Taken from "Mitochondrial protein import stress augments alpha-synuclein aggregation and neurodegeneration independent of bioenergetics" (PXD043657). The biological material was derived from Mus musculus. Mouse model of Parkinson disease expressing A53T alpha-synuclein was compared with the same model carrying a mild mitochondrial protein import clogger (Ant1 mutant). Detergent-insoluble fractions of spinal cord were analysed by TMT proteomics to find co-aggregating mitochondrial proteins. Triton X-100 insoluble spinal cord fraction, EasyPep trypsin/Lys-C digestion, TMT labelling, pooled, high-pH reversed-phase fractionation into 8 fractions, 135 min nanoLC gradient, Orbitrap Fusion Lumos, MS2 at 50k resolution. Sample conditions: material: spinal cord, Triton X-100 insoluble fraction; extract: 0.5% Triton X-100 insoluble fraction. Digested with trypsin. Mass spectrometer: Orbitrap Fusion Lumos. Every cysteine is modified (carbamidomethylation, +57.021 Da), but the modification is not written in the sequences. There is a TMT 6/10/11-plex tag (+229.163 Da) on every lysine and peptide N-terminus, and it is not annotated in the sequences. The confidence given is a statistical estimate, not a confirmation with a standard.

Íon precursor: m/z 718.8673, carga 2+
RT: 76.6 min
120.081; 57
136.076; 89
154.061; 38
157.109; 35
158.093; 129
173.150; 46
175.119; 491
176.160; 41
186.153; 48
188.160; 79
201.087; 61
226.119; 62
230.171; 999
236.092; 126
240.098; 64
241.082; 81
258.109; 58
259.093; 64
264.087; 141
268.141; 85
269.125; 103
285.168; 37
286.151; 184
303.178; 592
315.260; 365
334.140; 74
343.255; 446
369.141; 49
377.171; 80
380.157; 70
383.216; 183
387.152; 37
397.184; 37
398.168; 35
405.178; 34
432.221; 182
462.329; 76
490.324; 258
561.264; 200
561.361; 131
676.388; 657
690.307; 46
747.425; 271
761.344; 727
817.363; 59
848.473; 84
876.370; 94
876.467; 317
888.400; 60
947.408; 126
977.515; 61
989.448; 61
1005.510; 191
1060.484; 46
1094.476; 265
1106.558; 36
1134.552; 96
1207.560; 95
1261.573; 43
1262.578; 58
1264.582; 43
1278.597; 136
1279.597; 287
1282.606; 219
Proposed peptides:
#1 LFADAEEEQR 0.99
PTMs: only the fixed ones
Intensity explained: 76%
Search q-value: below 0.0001
Source protein: Vesicle-fusing ATPase (Nsf, P46460)
Residues: 305-314
Precursor neutral mass: 1435.720 Da
Explained peaks: imm. F at 120.081, y1-H2O at 157.109, y1-NH3 at 158.093, y1 at 175.119, internal AE at 201.087, tag ion at 230.171, internal EQ-H2O at 240.098, internal EE-H2O at 241.082, internal EQ at 258.109, internal EE at 259.093, y2-H2O at 285.168, y2-NH3 at 286.151, y2 at 303.178, a1 at 315.260, internal FAD at 334.140, b1 at 343.255, internal EEQ-H2O at 369.141, internal EEQ at 387.152, internal FADA at 405.178, y3 at 432.221, a2 at 462.329, b2 at 490.324, y4 at 561.264, b3 at 561.361, b4 at 676.388, y5 at 690.307, b5 at 747.425, y6 at 761.344, a6 at 848.473, y7 at 876.370, b6 at 876.467, y8 at 947.408, a7 at 977.515, b7 at 1005.510, y9 at 1094.476, a8 at 1106.558, b8 at 1134.552